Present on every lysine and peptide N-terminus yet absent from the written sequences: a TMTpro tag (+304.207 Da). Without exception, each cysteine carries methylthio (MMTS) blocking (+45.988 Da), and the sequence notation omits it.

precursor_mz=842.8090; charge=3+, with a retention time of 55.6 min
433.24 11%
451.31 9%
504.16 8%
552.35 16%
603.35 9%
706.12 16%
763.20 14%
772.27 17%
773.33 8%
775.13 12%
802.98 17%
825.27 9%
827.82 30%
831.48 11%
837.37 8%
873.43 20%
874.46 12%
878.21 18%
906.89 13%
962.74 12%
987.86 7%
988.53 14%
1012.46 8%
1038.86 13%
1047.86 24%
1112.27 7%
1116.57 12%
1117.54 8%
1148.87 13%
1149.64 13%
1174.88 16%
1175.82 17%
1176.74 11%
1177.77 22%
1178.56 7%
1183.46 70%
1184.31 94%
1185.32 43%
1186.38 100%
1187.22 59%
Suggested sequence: QAVNNFKNETGYTK
How sure: 99%
Theoretical neutral mass: 2525.4060 Da | Share of listed intensity explained: 38% | Cleavages seen: 12 of 13 | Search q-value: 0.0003 | From protein: E3 ubiquitin-protein ligase RBBP6 (RBBP6, Q7Z6E9) | Protein positions: 317-330 | Organism: Homo sapiens | Neutral mass: 2525.405 Da
Annotation: b9++ 827.82, y13++ 1047.86, y5 873.43, b10++ 878.21, y4 772.27, y2 552.35, b7++ 706.12, b12++ 988.53, b8++ 763.20, b11++ 906.89, b13++ or y13-H2O++ 1038.86, y11++ 962.74, y8++ 775.13, y5 isotope 874.46, y7 1116.57, b5 831.48, b1 433.24, y1 451.31, b3 603.35, y12++ 1012.46, y7 isotope 1117.54, y4 isotope 773.33, b2 504.16

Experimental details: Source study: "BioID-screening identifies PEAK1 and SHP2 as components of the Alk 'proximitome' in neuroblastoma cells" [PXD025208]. The sample was prepared from Homo sapiens. Conditions of this sample: strain: neuroblastoma cell line expressing inducible ALK-BirA*; material: cells; extract: streptavidin pull-down of biotinylated proteins. The digestion used trypsin. Fragmentation was carried out by CID, with Orbitrap Fusion Lumos as the instrument. Fragments were measured at unit resolution, so match them within 0.5 m/z.